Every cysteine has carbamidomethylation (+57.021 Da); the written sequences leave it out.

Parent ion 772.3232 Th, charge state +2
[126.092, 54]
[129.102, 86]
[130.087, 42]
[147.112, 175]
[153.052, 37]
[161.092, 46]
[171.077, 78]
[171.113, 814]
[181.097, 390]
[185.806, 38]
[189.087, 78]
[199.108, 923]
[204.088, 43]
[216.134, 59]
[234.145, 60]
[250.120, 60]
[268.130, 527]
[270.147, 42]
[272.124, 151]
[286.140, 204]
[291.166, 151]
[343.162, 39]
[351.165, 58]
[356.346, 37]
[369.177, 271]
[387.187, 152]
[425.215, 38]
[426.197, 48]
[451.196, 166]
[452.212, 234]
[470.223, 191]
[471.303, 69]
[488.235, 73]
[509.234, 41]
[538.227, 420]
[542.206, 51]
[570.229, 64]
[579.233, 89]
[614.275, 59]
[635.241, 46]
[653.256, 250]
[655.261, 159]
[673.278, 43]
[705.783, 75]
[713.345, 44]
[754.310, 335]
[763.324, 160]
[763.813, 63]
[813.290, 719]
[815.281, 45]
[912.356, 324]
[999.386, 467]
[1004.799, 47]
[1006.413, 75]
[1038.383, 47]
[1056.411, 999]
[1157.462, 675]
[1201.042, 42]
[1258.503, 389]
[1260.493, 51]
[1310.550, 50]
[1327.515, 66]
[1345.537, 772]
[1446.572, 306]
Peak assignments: 129.102 y1-H2O, 130.087 y1-NH3, 147.112 y1, 161.092 int(TS-CO), 171.077 int(TS-H2O), 171.113 a2, 181.097 b2-H2O, 189.087 int(TS), 199.108 b2, 216.134 y2-H2O, 234.145 y2, 268.130 b3-H2O, 286.140 b3, 291.166 y3, 369.177 b4-H2O, 387.187 b4, 451.196 y4, 470.223 b5-H2O, 488.235 b5, 538.227 y5, 570.229 y11-H2O++, 579.233 y11++, 614.275 b7-H2O, 635.241 y6-H2O, 653.256 y6, 673.278 y13++, 713.345 b8-H2O, 763.324 precursor-H2O++, 763.813 precursor-NH3++, 813.290 y7, 912.356 y8, 999.386 y9, 1006.413 b10, 1056.411 y10, 1157.462 y11, 1258.503 y12, 1327.515 y13-H2O, 1345.537 y13, 1446.572 y14
Top hit: PTSTTGSVCDSCGSK [0.99]
Molecular formula: C58H98N18O27S2
Theoretical neutral mass: 1542.6290 Da
Precursor error: +1.8 ppm
Intensity explained: 85%
Bond coverage: 14 of 14
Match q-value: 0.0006
Precursor neutral mass: 1542.632 Da

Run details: Origin (species): Giardia lamblia ATCC 50803. Conditions of this sample: material: trophozoite cells; medium: TYI-S-33; strain: WB-C6; genotype: parental, metronidazole sensitive. Protease for the digest: trypsin. Fragmentation by HCD; spectra measured on Q Exactive Plus.